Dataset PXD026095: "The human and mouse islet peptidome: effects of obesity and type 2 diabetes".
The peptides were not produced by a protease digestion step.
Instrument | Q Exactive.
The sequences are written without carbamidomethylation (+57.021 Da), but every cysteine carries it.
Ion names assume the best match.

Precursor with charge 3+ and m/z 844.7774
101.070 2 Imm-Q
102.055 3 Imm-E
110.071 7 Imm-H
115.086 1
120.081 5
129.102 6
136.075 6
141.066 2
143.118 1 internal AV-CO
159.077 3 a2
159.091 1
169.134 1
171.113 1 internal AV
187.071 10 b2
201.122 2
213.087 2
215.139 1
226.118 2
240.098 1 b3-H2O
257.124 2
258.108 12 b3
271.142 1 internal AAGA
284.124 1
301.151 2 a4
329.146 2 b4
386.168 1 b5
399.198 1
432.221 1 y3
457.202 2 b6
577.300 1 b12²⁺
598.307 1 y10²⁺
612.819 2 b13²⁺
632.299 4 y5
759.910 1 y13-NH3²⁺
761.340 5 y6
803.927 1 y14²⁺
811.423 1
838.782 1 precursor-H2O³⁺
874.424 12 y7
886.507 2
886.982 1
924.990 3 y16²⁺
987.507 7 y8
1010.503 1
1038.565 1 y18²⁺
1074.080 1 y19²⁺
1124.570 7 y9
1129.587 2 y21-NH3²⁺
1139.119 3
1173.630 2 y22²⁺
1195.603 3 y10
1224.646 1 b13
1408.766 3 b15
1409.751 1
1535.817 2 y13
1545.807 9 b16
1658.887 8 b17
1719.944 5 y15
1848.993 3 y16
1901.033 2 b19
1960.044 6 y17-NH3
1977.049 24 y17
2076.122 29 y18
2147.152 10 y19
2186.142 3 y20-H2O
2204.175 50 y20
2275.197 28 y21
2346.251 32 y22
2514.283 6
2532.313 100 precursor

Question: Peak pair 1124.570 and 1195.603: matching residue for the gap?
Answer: Taking the difference yields 71.033, in agreement with alanine (A), residue mass 71.037.

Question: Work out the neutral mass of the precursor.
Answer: 2531.310 Da, calculated as (m/z − 1.00728) × 3.

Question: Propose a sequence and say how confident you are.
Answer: GEAAGAVQELARALAHLLEAERQE (prob. 0.99)